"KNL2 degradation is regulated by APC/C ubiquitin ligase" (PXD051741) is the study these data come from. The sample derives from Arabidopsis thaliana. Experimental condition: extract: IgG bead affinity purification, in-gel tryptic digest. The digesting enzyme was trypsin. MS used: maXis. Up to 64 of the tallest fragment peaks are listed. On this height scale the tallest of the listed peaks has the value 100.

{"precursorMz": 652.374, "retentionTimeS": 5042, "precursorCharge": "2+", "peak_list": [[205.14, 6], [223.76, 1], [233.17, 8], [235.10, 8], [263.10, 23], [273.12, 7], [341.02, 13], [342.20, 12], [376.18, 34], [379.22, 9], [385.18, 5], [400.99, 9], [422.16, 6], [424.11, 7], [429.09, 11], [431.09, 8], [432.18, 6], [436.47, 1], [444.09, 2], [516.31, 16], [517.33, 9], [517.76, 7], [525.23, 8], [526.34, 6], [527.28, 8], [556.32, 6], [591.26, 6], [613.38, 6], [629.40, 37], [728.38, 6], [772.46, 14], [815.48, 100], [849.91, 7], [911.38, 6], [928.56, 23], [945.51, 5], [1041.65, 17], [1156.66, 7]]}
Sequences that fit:
  FDLLWLILDR (high)
PTMs: none
Calculated mass: 1302.7336 Da
Intensity explained: 60%
Cleavages seen: 6 of 9
Species: Arabidopsis thaliana
Precursor neutral mass: 1302.733 Da
Assigned peaks:
263.10 b2
273.12 y2-NH3
342.20 int DLL
376.18 b3
516.31 y4
526.34 int LLWL
629.40 y5
815.48 y6
928.56 y7
1041.65 y8
1156.66 y9